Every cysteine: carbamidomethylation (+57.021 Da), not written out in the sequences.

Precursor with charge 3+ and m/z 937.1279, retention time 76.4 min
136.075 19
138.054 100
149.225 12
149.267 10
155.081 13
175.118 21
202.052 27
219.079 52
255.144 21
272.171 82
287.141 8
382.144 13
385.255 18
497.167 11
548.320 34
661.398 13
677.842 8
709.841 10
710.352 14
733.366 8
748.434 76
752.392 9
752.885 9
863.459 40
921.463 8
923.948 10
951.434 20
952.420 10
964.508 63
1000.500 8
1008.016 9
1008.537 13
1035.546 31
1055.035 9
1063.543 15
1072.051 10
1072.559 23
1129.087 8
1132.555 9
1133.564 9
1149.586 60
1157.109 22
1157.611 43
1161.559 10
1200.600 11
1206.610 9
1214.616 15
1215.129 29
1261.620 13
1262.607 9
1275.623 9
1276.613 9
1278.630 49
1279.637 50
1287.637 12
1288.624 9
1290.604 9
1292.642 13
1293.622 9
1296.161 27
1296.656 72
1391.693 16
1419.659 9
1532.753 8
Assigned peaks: 175.118 y1, 272.171 y2, 385.255 y3, 548.320 y4, 661.398 y5, 748.434 y6, 863.459 y7, 964.508 y8, 1035.546 y9, 1149.586 y10, 1278.630 y11, 1391.693 y12, 1008.016 y17 2+, 1072.051 y18 2+, 1157.109 y20 2+, 1214.616 y21 2+, 1296.161 y22 2+, 219.079 b2, 382.144 b3, 497.167 b4, 951.434 b8, 1161.559 b10, 1275.623 b11, 709.841 b12 2+, 255.144 y2-NH3, 1132.555 y10-NH3, 1261.620 y11-NH3, 921.463 y16-NH3 2+, 1063.543 y18-NH3 2+, 1287.637 y22-NH3 2+, 155.081 b2-CH4SO, 136.075 immonium Y, 1072.559 y18 2+ isotope, 1133.564 y10-NH3 isotope, 1157.611 y20 2+ isotope, 1279.637 y11 isotope, 1296.656 y22 2+ isotope
Call: AM[+15.9949]YDGIQRPLNE[+14.0157]IENATDSIYIPR (85%); alternatively other (15%)
Modified residues: oxidation on M2 and methylation on E12 | Elemental formula: C122H193N33O41S | Calculated mass: 2808.3752 Da | Matched intensity: 72% | Bonds covered: 20 of 23 | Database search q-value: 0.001 | Protein match: A-type ATP synthase subunit A (atpA, Q6LYE7) | Position in protein: 82-105 | Species: Methanococcus maripaludis | Neutral mass: 2808.362 Da

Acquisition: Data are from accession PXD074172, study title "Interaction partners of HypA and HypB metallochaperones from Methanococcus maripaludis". Organism of origin: Methanococcus maripaludis. Recorded for this sample: material: Strep-Tactin affinity-purified protein complexes. The proteins underwent trypsin digestion. Instrument = Orbitrap Fusion Lumos.